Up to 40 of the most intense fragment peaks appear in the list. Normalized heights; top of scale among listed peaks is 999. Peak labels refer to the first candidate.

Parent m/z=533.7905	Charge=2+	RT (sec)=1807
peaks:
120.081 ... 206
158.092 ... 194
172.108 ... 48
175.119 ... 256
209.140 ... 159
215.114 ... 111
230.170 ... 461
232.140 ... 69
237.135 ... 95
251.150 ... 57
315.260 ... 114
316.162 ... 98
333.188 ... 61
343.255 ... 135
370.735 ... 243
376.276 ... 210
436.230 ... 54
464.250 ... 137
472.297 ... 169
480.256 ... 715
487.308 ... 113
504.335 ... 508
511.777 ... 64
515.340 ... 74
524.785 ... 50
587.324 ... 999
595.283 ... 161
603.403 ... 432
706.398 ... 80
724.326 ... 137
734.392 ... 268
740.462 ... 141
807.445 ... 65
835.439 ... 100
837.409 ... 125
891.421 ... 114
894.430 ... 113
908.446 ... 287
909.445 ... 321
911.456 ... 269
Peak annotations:
- y1+, 175.119
- y2+, 232.140
- y3+, 333.188
- y4+, 480.256
- y5+, 595.283
- y6+, 724.326
- b1+, 343.255
- b2+, 472.297
- b3+, 587.324
- b4+, 734.392
- b5+, 835.439
- y1-NH3+, 158.092
- y2-NH3+, 215.114
- y3-NH3+, 316.162
- a1+, 315.260
- a4+, 706.398
- a5+, 807.445
- precursor-H2O++, 524.785
- F immonium, 120.081
- cleaved tag, 230.170
Sequence: [TMT6plex]-LEDFTGR 99%
Mods: a TMT 6/10/11-plex tag on the N-terminus
Chemical formula: C44[13C]4H76N11[15N]O15
Precursor error: +0.6 ppm
Matched intensity: 56%
Backbone bonds with an ion: 6 of 6
Precursor neutral mass: 1065.566 Da

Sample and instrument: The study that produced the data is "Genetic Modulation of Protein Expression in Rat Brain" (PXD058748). The biological material was derived from Rattus norvegicus. The sample: material: whole brain. The peptides come from proteins digested with trypsin. The instrument was Orbitrap Fusion, and the fragmentation method was HCD.